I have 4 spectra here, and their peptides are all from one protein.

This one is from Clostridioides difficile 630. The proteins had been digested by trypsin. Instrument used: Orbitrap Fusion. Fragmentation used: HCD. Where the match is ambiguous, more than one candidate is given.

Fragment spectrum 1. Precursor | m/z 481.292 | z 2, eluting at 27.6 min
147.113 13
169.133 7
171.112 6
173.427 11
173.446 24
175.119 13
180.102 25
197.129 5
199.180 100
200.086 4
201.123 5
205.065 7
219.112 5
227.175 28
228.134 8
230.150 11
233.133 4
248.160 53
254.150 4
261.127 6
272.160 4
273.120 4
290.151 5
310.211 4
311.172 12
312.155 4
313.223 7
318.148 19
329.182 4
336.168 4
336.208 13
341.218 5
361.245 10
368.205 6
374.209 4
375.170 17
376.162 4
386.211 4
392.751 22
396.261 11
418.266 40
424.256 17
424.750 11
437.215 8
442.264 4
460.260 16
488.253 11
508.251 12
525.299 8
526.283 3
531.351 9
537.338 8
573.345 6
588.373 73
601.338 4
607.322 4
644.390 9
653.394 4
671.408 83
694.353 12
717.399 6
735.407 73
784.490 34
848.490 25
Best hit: ILM[+15.9949]GLGITK (very high, 99%)
Labelled peaks:
147.113 13 y(1)
169.133 7 none
171.112 6 int. GL
173.427 11 none
173.446 24 none
175.119 13 none
180.102 25 none
197.129 5 none
199.180 100 a(2)
200.086 4 none
201.123 5 y(4)-NH3 2+
205.065 7 int. M[+15.9949]G
219.112 5 none
227.175 28 b(2)
228.134 8 int. GLG
230.150 11 y(2)-H2O
233.133 4 int. LM[+15.9949]-CO
248.160 53 y(2)
254.150 4 int. GIT-H2O
261.127 6 int. LM[+15.9949]
272.160 4 int. GIT
273.120 4 none
290.151 5 none
310.211 4 b(3)-CH4SO
311.172 12 none
312.155 4 none
313.223 7 none
318.148 19 int. LM[+15.9949]G
329.182 4 none
336.168 4 none
336.208 13 y(7)-CH4SO 2+
341.218 5 int. GLGI
361.245 10 y(3)
368.205 6 y(7) 2+
374.209 4 b(3)
375.170 17 int. M[+15.9949]GLG
376.162 4 none
386.211 4 none
392.751 22 y(8)-CH4SO 2+
396.261 11 none
418.266 40 y(4)
424.256 17 none
424.750 11 y(8) 2+
437.215 8 none
442.264 4 none
460.260 16 none
488.253 11 none
508.251 12 none
525.299 8 none
526.283 3 none
531.351 9 y(5)
537.338 8 b(6)-CH4SO
573.345 6 a(6)
588.373 73 y(6)
601.338 4 b(6)
607.322 4 none
644.390 9 none
653.394 4 none
671.408 83 y(7)-CH4SO
694.353 12 none
717.399 6 y(7)-H2O
735.407 73 y(7)
784.490 34 y(8)-CH4SO
848.490 25 y(8)

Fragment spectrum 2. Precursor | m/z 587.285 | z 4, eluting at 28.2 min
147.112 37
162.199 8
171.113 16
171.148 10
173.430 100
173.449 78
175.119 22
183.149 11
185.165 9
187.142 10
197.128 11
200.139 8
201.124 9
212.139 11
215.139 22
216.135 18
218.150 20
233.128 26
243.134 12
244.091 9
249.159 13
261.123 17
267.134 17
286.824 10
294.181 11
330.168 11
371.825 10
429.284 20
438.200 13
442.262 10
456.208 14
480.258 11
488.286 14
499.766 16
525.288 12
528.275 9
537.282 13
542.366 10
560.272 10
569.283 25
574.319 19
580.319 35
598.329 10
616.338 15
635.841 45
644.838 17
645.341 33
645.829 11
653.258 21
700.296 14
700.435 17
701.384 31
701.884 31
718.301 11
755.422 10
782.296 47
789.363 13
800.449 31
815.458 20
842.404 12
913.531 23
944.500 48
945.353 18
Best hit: KM[+15.9949]DFDEYLESKEIQDQLAK (very high, 99%)
Labelled peaks:
147.112 37 y(1)
162.199 8 none
171.113 16 none
171.148 10 none
173.430 100 none
173.449 78 none
175.119 22 none
183.149 11 none
185.165 9 none
187.142 10 none
197.128 11 none
200.139 8 y(2)-H2O
201.124 9 y(2)-NH3
212.139 11 b(2)-CH4SO
215.139 22 none
216.135 18 none
218.150 20 y(2)
233.128 26 none
243.134 12 none
244.091 9 none
249.159 13 none
261.123 17 none
267.134 17 none
286.824 10 none
294.181 11 none
330.168 11 none
371.825 10 none
429.284 20 none
438.200 13 none
442.262 10 y(4)-NH3
456.208 14 none
480.258 11 none
488.286 14 none
499.766 16 none
525.288 12 none
528.275 9 none
537.282 13 none
542.366 10 none
560.272 10 none
569.283 25 none
574.319 19 y(5)
580.319 35 y(10) 2+
598.329 10 none
616.338 15 none
635.841 45 y(11)-H2O 2+
644.838 17 y(11) 2+
645.341 33 none
645.829 11 none
653.258 21 b(5)
700.296 14 none
700.435 17 none
701.384 31 y(12) 2+
701.884 31 y(12) 2+ M+1
718.301 11 b(6)-CH4SO
755.422 10 none
782.296 47 b(6)
789.363 13 none
800.449 31 none
815.458 20 y(7)
842.404 12 none
913.531 23 none
944.500 48 y(8)
945.353 18 b(7)

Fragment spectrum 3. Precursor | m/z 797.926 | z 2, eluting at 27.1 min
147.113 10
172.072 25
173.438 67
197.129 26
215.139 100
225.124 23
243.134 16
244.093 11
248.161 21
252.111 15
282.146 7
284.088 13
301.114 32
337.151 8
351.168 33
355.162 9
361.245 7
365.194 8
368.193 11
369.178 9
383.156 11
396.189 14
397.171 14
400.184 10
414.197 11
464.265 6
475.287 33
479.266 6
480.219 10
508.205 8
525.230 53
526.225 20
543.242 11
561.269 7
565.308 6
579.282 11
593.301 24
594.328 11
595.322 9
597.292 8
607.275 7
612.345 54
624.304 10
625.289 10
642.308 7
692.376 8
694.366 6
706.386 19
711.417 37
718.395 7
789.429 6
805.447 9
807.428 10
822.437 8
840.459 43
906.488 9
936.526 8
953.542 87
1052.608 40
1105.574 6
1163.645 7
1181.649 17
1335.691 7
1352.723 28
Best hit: EIGNEVLEVHNLTK (very high, 99%)
Labelled peaks:
147.113 10 y(1)
172.072 25 int. GN
173.438 67 none
197.129 26 none
215.139 100 a(2)
225.124 23 b(2)-H2O
243.134 16 b(2)
244.093 11 int. NE
248.161 21 y(2)
252.111 15 int. HN
282.146 7 b(3)-H2O
284.088 13 none
301.114 32 int. GNE
337.151 8 none
351.168 33 none
355.162 9 none
361.245 7 y(3)
365.194 8 int. HNL
368.193 11 none
369.178 9 none
383.156 11 none
396.189 14 b(4)-H2O
397.171 14 b(4)-NH3
400.184 10 int. GNEV
414.197 11 b(4)
464.265 6 int. VHNL
475.287 33 y(4)
479.266 6 none
480.219 10 int. EVHN
508.205 8 none
525.230 53 b(5)-H2O
526.225 20 none
543.242 11 b(5)
561.269 7 none
565.308 6 none
579.282 11 none
593.301 24 none
594.328 11 y(5)-H2O
595.322 9 y(5)-NH3
597.292 8 none
607.275 7 none
612.345 54 y(5)
624.304 10 b(6)-H2O
625.289 10 b(6)-NH3
642.308 7 b(6)
692.376 8 none
694.366 6 none
706.386 19 none
711.417 37 y(6)
718.395 7 none
789.429 6 none
805.447 9 none
807.428 10 none
822.437 8 y(7)-H2O
840.459 43 y(7)
906.488 9 none
936.526 8 y(8)-NH3
953.542 87 y(8)
1052.608 40 y(9)
1105.574 6 none
1163.645 7 y(10)-H2O
1181.649 17 y(10)
1335.691 7 y(12)-NH3
1352.723 28 y(12)

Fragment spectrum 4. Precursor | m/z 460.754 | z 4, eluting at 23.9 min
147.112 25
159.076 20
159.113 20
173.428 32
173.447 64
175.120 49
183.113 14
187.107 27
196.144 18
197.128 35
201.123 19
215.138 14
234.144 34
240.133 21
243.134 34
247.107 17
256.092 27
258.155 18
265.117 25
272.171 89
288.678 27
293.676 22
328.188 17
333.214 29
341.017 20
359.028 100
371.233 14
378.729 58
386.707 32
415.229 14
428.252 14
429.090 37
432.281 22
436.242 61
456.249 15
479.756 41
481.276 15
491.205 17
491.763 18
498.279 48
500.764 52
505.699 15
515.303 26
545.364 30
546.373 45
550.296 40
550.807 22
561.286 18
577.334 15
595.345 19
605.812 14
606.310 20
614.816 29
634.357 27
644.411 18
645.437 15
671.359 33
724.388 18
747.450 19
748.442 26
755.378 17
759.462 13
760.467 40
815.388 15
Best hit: QLEKLEVEDIQPSRR (very high, 99%)
Labelled peaks:
147.112 25 none
159.076 20 none
159.113 20 none
173.428 32 none
173.447 64 none
175.120 49 y(1)
183.113 14 none
187.107 27 none
196.144 18 none
197.128 35 none
201.123 19 none
215.138 14 none
234.144 34 none
240.133 21 none
243.134 34 none
247.107 17 none
256.092 27 none
258.155 18 y(4) 2+
265.117 25 none
272.171 89 none
288.678 27 none
293.676 22 none
328.188 17 none
333.214 29 none
341.017 20 none
359.028 100 none
371.233 14 none
378.729 58 y(6) 2+
386.707 32 none
415.229 14 none
428.252 14 none
429.090 37 none
432.281 22 none
436.242 61 y(7) 2+
456.249 15 p-H2O 4+
479.756 41 none
481.276 15 b(4)-H2O
491.205 17 none
491.763 18 y(8)-H2O 2+
498.279 48 y(4)-NH3
500.764 52 y(8) 2+
505.699 15 none
515.303 26 y(4)
545.364 30 none
546.373 45 none
550.296 40 y(9) 2+
550.807 22 none
561.286 18 none
577.334 15 none
595.345 19 b(5)-NH3
605.812 14 y(10)-H2O 2+
606.310 20 y(10)-NH3 2+
614.816 29 y(10) 2+
634.357 27 none
644.411 18 none
645.437 15 none
671.359 33 y(11) 2+
724.388 18 b(6)-NH3
747.450 19 none
748.442 26 none
755.378 17 none
759.462 13 none
760.467 40 none
815.388 15 none
Probable second peptide in the scan: GTDVLVVSK/2 at m/z 459.27, with y(1) 147.112, b(2) 159.076, y(2) 234.144, y(3) 333.214, y(4) 432.281, y(5) 545.364, y(7) 759.462

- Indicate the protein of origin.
  ABC-type transport system, ATP-binding protein (CD630_20680, Q188D7).

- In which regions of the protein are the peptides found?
  ILMGLGITK (138-146), QLEKLEVEDIQPSRR (289-303), EIGNEVLEVHNLTK (315-328), KMDFDEYLESKEIQDQLAK (517-535).

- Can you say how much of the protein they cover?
  Coverage = 57/541 residues = 11%.